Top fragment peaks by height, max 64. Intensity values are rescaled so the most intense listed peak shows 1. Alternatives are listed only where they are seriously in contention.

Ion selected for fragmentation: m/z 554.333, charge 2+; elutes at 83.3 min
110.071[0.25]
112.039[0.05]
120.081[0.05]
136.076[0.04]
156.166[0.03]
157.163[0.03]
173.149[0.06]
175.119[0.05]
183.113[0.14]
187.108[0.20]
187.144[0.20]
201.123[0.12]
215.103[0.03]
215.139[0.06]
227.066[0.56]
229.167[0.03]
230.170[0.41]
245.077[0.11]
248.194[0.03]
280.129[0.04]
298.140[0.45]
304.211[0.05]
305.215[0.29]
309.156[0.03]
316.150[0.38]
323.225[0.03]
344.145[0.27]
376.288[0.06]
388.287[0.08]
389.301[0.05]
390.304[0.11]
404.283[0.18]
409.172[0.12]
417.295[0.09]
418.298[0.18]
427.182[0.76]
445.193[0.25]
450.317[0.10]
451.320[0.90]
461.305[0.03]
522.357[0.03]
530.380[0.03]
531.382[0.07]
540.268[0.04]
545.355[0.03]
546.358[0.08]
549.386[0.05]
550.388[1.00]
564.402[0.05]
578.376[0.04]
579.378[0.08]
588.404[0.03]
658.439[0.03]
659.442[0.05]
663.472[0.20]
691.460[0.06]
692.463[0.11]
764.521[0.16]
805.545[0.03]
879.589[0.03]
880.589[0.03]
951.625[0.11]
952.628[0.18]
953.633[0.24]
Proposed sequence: [+42.0106]-SDVTIVK[+304.2071]
ID confidence: 0.99
Modified residues: acetylation on the N-terminus and a TMTpro tag on K7; Chemical formula: C43[13C]7H87N9[15N]2O16; Matched intensity: 59%; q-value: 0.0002; Measured neutral mass: 1106.651 Da
Peak assignments: y(1) (451.320) | y(2) (550.388) | y(3) (663.472) | y(4) (764.521) | b(2) (245.077) | b(3) (344.145) | b(4) (445.193) | b(2)-H2O (227.066) | b(4)-H2O (427.182) | b(5)-H2O (540.268) | a(3) (316.150) | VT-H2O internal (183.113) | DV-CO internal (187.108) | TI-CO internal (187.144) | VT internal (201.123) | DV internal (215.103) | TI internal (215.139) | tag ion (305.215)

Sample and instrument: The sample material stems from Homo sapiens. Protease: trypsin. The spectra come from Orbitrap Exploris 480, and fragmentation was by HCD.